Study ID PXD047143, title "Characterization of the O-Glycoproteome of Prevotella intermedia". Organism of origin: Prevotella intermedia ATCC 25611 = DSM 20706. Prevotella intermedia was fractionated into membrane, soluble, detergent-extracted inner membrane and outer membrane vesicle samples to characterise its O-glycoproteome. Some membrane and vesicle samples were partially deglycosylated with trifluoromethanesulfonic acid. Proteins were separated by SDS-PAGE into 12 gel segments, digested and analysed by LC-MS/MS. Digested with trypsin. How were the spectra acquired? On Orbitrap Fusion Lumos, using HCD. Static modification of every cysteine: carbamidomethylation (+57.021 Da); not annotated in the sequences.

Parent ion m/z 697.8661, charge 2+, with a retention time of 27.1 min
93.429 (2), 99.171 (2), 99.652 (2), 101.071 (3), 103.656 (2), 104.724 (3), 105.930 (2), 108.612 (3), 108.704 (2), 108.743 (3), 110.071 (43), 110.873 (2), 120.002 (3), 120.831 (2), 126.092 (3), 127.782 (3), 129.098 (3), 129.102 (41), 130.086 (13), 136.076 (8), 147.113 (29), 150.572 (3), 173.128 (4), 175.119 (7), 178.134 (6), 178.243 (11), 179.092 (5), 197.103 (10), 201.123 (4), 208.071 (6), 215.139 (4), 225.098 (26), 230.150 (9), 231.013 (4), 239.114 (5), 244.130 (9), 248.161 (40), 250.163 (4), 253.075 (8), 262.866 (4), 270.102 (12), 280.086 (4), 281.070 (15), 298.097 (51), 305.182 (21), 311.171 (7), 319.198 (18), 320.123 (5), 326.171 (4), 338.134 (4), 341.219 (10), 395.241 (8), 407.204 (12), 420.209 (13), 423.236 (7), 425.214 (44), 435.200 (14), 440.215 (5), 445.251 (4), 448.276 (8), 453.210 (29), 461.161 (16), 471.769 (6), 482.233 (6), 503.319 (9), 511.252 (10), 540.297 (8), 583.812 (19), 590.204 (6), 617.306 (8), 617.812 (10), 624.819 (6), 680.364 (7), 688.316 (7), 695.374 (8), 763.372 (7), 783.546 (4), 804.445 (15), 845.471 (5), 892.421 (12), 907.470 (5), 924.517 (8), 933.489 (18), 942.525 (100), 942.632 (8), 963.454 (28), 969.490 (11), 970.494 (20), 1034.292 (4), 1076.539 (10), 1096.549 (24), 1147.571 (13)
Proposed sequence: LDSHPNVEALATK 0.99
Modifications: none
Chemical formula: C60H99N17O21
Share of listed intensity explained: 55%
Backbone bonds with an ion: 10 of 12
Measured neutral mass: 1393.718 Da
Order not fixed by the main ion series: L1-D2, N6-V7
Fragment ions: 942.525 [y9] | 425.214 [a4] | 110.071 [imm(H)] | 129.102 [y1-H2O] | 248.161 [y2] | 453.210 [b4] | 147.113 [y1] | 963.454 [b9] | 225.098 [internal SH] | 583.812 [y11++] | 319.198 [y3] | 435.200 [b4-H2O] | 130.086 [y1-NH3] | 1147.571 [b11] | 892.421 [b8] | 511.252 [internal PNVEA] | 1076.539 [b10] | 197.103 [internal SH-CO] | 230.150 [y2-H2O] | 503.319 [y5] | 924.517 [y9-H2O] | 540.297 [y10++] | 423.236 [y8++] | 763.372 [b7] | 311.171 [internal PNV] | 482.233 [b9++] | 471.769 [y9++] | 624.819 [b12++] | 845.471 [y8] | 440.215 [internal PNVE] | 201.123 [a2]
Probably co-isolated: CHYEGTLIDGTK, 2+, precursor 697.32. Ions: 298.097 [b2] | 305.182 [y3] | 420.209 [y4] | 461.161 [b3] | 590.204 [b4] | 804.445 [y8] | 933.489 [y9] | 1096.549 [y10]